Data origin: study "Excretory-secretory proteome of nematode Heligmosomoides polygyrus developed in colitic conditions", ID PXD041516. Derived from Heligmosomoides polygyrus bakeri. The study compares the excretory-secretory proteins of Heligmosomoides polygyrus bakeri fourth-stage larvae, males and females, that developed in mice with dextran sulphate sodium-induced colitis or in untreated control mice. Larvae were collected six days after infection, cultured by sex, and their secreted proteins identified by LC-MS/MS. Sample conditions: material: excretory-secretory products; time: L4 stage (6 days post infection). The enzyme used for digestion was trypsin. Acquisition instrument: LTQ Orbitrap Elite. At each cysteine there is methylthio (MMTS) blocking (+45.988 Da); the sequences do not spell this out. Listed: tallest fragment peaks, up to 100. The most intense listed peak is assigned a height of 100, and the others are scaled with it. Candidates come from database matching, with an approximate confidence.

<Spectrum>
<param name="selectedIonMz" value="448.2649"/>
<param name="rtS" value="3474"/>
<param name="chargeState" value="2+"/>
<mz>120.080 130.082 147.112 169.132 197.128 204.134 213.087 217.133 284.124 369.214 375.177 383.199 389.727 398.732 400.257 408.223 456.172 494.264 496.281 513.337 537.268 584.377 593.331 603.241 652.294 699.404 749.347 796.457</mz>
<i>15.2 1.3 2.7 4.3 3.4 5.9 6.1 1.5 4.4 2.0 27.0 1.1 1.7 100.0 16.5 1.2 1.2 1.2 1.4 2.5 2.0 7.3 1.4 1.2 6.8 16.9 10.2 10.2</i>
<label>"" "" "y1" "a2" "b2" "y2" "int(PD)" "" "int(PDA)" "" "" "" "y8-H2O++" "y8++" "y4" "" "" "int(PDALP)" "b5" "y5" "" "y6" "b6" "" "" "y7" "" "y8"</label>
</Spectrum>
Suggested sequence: VPDALPVGK (almost certain)
Calculated monoisotopic mass: 894.5175 Da; Mass error: -2.5 ppm; Bonds covered: 8 of 8; From protein: Homogentisate 1,2-dioxygenase (HPBE_LOCUS912, A0A183F419); Location: 31-39